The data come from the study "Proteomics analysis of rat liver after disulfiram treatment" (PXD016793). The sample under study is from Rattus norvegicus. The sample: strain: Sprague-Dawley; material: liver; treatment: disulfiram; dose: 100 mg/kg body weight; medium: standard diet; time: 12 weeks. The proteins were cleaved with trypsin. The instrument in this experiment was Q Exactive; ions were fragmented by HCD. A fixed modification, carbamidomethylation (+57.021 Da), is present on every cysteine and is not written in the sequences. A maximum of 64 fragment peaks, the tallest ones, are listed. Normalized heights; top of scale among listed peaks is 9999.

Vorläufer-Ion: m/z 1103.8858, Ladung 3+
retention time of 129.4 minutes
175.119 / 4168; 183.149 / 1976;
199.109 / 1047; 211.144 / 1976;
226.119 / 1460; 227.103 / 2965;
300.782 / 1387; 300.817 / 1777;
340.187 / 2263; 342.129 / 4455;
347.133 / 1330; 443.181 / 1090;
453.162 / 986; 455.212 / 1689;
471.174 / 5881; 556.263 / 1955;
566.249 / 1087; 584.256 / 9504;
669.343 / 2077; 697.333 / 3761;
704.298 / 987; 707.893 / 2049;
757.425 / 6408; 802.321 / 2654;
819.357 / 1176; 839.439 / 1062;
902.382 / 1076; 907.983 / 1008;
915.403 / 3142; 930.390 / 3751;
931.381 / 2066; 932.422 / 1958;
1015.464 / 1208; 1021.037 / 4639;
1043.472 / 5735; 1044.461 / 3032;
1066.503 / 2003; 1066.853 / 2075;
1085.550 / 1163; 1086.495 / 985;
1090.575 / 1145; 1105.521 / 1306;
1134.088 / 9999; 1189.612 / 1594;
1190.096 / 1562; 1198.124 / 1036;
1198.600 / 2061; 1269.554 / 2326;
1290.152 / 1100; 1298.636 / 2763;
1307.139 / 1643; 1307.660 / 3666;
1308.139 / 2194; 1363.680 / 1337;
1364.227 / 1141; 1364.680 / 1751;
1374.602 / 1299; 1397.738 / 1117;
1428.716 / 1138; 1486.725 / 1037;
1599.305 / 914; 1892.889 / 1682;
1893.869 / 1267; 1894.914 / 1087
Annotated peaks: y_20^2 at 1134.088, b_5 at 584.256, y_13^2 at 757.425, internal-PEDE at 471.174, b_8 at 1043.472, y_18^2 at 1021.037, internal-PED at 342.129, y_1 at 175.119, b_6 at 697.333, b_7 at 915.403, internal-PE at 227.103, y_22-NH3^2 at 1298.636, internal-PEDEIW(+31.99) at 802.321, b_10 at 1269.554, b_3 at 340.187, a_6 at 669.343, y_12^2 at 707.893, a_2 at 183.149, b_2 at 211.144, a_5 at 556.263, b_24-H2O^2 at 1364.680, b_4 at 455.212, y_22^2 at 1307.139, y_21-NH3^2 at 1189.612, internal-QP at 226.119, y_23^2 at 1363.680, internal-W(+31.99)Q at 347.133, a_8 at 1015.464, y_19^2 at 1085.550, y_9 at 1090.575, y_12-NH3 at 1397.738, b_5-H2O at 566.249, internal-PE-CO at 199.109, y_21^2 at 1198.124, y_16^2 at 907.983
Suggested sequence: IPEDEIW(+31.99)QPEPESVDVPARPITNTFLER (fairly high, 85%)
Modified residues: dioxidation on W7
Precursor mass error: +4.7 ppm
Share of listed intensity explained: 68%